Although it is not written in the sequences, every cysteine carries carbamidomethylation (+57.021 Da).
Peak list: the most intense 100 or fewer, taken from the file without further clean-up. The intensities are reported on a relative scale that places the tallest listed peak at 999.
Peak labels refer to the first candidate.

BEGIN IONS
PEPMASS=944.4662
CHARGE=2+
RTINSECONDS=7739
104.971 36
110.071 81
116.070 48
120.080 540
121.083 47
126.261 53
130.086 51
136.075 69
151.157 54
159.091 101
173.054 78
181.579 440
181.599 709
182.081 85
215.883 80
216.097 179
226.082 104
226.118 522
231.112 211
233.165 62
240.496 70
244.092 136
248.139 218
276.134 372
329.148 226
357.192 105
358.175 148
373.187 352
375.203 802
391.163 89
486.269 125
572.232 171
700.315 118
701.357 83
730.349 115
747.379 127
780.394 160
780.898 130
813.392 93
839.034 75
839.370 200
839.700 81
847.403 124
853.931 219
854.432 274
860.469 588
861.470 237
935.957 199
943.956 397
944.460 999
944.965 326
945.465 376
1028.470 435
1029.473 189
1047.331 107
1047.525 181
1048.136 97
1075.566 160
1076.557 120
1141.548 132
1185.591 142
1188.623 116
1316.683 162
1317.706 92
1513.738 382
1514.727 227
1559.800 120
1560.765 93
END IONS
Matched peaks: [(329.148, "y2"), (572.232, "y4"), (813.392, "y6"), (1028.470, "y8"), (1141.548, "y9"), (1513.738, "y12"), (276.134, "b2"), (375.203, "b3"), (747.379, "b6"), (860.469, "b7"), (1075.566, "b9"), (1188.623, "b10"), (1316.683, "b11"), (1559.800, "b13"), (357.192, "b3-18"), (358.175, "b3-17"), (730.349, "b6-17"), (248.139, "a2"), (935.957, "precursor-17^2+"), (216.097, "internal-SQ"), (226.082, "internal-NE-18"), (226.118, "internal-PQ"), (244.092, "internal-NE"), (373.187, "internal-PQF"), (391.163, "internal-NEF"), (486.269, "internal-PQFI"), (701.357, "internal-PQFISQ"), (120.080, "immonium F"), (136.075, "immonium Y"), (121.083, "immonium F isotope"), (861.470, "b7 isotope"), (1029.473, "y8 isotope")]
Assignment: QFVPQFISQLQNEFY (prob. 0.98)
Modified residues: none
Chemical formula: C90H126N20O25
Theoretical neutral mass: 1886.9203 Da
Matched intensity: 52%
Measured neutral mass: 1886.918 Da

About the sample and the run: Taxonomy: Homo sapiens. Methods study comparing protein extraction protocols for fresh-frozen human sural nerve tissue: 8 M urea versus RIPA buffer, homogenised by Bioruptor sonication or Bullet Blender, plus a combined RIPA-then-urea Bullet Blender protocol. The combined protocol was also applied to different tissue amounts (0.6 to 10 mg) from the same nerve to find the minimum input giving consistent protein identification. Sample details: material: sural nerve tissue, fresh frozen; extract: RIPA buffer then 8 M urea, Bullet Blender; dose: 4700 µg tissue. Protease used: trypsin. How were the spectra acquired? On Orbitrap Eclipse, using HCD.